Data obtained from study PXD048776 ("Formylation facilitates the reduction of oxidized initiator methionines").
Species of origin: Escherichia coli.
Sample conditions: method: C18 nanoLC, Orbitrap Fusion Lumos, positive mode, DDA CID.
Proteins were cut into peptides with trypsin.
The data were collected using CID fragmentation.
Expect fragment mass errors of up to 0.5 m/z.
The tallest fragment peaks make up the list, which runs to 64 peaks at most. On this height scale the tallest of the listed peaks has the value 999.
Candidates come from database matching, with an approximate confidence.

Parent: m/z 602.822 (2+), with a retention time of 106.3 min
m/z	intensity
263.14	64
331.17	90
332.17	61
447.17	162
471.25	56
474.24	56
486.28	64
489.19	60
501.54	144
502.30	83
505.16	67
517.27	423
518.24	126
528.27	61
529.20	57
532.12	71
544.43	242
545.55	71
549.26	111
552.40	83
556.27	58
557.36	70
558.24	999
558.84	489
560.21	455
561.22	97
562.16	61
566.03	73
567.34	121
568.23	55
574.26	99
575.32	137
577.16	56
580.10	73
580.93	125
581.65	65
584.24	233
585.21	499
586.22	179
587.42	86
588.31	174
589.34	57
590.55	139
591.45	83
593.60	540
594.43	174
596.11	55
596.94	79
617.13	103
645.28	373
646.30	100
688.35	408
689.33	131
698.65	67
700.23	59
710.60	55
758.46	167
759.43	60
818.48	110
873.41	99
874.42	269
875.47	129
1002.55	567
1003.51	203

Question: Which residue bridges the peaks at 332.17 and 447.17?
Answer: The difference is 115.00, which corresponds to aspartate (D), residue mass 115.03.

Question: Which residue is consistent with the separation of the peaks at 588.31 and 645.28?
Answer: Measured gap 56.97 versus residue mass 57.02: a match to glycine (G).

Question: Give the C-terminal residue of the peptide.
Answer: A, that is, alanine.

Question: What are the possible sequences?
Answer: IFADLGAWQIA [99%]

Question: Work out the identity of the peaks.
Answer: y3 = 331.17 | b3 = 332.17 | b4 = 447.17 | y4 = 517.27 | y4 M+1 = 518.24 | b5 = 560.21 | b5 M+1 = 561.22 | y5 = 588.31 | parent-H2O^2 = 593.60 | y6 = 645.28 | y6 M+1 = 646.30 | b7 = 688.35 | b7 M+1 = 689.33 | y7 = 758.46 | y7 M+1 = 759.43 | y8 = 873.41 | b8 = 874.42 | b8 M+1 = 875.47 | b9 = 1002.55 | b9 M+1 = 1003.51

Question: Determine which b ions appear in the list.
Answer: b3, b4, b5, b7, b8 and b9.

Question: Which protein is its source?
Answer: Acetyl-coenzyme A carboxylase carboxyl transferase subunit alpha (accA, P0ABD6), residues 54 to 64.

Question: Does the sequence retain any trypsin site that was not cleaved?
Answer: None.